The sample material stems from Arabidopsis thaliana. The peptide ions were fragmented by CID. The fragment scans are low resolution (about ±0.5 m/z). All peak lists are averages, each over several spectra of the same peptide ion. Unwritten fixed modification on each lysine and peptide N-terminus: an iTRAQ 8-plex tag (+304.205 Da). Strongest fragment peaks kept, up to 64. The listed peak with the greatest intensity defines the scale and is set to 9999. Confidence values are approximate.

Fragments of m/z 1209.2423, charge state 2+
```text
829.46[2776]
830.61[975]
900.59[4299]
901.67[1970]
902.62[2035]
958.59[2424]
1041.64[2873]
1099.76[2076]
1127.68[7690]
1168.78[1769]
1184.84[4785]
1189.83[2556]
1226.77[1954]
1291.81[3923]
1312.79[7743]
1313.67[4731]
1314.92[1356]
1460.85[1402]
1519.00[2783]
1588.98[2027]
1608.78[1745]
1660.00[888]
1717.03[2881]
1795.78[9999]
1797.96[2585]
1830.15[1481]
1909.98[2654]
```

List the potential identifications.
1. VAILGAAGGIGQPLALLM(ox)K, confident, 99%

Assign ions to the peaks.
b12 (1312.79) | b10 (1127.68) | b11 (1184.84) | b12 isotope (1313.67) | b7 (900.59) | y15 (1717.03) | b6 (829.46) | a10 (1099.76) | y13 (1588.98) | b7 isotope (901.67) | y16 (1830.15) | y11 (1460.85) | y14 (1660.00)

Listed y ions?
y11, y13, y14, y15 and y16.